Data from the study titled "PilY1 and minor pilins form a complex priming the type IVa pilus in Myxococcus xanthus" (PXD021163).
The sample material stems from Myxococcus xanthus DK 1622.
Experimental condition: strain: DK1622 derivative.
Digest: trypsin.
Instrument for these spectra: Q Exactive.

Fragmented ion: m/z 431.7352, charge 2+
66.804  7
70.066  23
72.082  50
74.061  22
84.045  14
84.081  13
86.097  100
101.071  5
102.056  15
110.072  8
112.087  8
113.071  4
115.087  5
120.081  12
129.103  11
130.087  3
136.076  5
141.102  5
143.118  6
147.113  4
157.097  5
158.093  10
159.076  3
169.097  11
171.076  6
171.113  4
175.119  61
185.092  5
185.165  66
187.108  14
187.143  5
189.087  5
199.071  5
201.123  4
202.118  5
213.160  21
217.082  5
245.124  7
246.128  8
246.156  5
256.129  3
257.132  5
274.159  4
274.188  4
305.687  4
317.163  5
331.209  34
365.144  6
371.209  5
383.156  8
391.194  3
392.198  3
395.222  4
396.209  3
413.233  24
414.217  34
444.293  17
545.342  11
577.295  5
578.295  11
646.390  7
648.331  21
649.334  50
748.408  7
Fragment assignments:
ion	m/z
y1	175.119
y2	274.188
y3	331.209
y4	444.293
y5	545.342
y6	646.390
b2	217.082
y1-NH3	158.093
b2-H2O	199.071
a1	102.056
a2	189.087
imm. V	72.082
imm. T	74.061
imm. E-H2O	84.045
imm. L/I	86.097
imm. R-NH3	112.087
Candidates, best first:
1) ESTTLGVR [99%]
Mods: none | Calculated mass: 861.4556 Da | Matched intensity: 43% | Bonds covered: 6 of 7 | Taxon: Myxococcus xanthus | Measured neutral mass: 861.456 Da